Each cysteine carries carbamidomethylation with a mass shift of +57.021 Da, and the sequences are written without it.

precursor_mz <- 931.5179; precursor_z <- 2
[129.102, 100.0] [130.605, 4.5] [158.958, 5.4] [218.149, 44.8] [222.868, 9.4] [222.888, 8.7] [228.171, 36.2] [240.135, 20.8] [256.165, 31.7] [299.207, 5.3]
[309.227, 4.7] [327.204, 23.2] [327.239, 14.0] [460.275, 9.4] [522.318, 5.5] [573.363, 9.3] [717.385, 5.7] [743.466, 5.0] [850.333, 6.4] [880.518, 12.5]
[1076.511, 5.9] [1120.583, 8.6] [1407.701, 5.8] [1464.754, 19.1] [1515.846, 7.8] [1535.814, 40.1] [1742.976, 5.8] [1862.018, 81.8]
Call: VKVAGFDQHHGLLLEKA
Probability: 99%
Precursor error: +0.1 ppm
Matched intensity: 55%
Bond coverage: 10 of 16
Taxon: Nitrososphaera viennensis
Precursor neutral mass: 1861.021 Da
Peak labels: 1862.018 is p; 218.149 is y2; 1535.814 is y14; 228.171 is b2; 1464.754 is y13; 327.239 is b3; 880.518 is y8; 460.275 is y4; 573.363 is y5; 1515.846 is b14; 717.385 is b7; 299.207 is internal-KVA; 743.466 is y7; 309.227 is b3-H2O

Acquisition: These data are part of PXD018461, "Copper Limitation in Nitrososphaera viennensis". Source species: Nitrososphaera viennensis EN76. The sample: strain: EN76; material: cells; treatment: copper limitation (TETA chelator); time: 13 days; extract: TRIzol protein extract. The proteins had been digested by trypsin. The instrument used was Q Exactive Plus. Where isotope peaks gave a fragment's charge, it was converted to its singly charged m/z.